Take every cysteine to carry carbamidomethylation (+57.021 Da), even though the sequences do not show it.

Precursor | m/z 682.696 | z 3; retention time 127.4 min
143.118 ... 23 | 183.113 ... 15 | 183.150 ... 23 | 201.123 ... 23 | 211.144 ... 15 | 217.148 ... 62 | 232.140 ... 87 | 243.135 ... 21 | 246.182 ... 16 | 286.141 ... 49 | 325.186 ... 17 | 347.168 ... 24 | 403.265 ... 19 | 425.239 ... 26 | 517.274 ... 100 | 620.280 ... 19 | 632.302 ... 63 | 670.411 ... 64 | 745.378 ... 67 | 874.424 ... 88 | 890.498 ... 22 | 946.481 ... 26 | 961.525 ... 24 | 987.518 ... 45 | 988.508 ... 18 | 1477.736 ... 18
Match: LGGIVAGCAFLIELDGLDGR
Confidence: 90%
Also possible: none found
Modified residues: only the fixed ones
Calculated monoisotopic mass: 2045.0616 Da
Protein: Adenine phosphoribosyltransferase (apt, Q8DT95)
Annotation:
a2: 143.118
y2: 232.140
internal-IE: 243.135
internal-LDG: 286.141
y3: 347.168
y5: 517.274
y6: 632.302
y7: 745.378
y8: 874.424
b10: 946.481
y9: 987.518

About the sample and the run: Source organism: Streptococcus mutans serotype C. Experimental condition: material: cytoplasmic membrane; medium: Terleckyj defined medium; genotype: sfp deletion. Digestion was done with trypsin. Mass spectrometer: Q Exactive HF.